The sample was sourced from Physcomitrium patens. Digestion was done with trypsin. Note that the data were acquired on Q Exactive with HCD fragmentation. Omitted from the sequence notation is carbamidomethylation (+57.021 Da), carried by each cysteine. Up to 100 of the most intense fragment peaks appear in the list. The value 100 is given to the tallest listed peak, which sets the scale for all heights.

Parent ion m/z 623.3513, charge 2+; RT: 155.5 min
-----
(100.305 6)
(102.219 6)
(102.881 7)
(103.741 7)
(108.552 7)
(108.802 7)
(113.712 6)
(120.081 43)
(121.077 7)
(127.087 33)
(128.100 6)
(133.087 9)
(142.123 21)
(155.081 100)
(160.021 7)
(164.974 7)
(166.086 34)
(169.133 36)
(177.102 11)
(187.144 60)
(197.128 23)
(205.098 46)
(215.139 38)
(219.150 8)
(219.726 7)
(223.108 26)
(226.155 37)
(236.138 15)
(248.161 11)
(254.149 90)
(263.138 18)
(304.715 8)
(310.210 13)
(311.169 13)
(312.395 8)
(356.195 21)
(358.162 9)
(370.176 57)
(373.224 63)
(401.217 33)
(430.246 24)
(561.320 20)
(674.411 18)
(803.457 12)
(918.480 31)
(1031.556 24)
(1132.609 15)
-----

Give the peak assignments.
248.161: y2 +TK; 561.320: y5 +AEL; 674.411: y6 +I; 803.457: y7 +E; 918.480: y8 +D; 1031.556: y9 +I; 1132.609: y10 +T; 215.139: b2 +IT; 197.128: b2-H2O; 310.210: b3-H2O; 187.144: a2; 358.162: internal-IDE

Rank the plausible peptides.
ITIDEIAELTK
Posterior probability: 0.99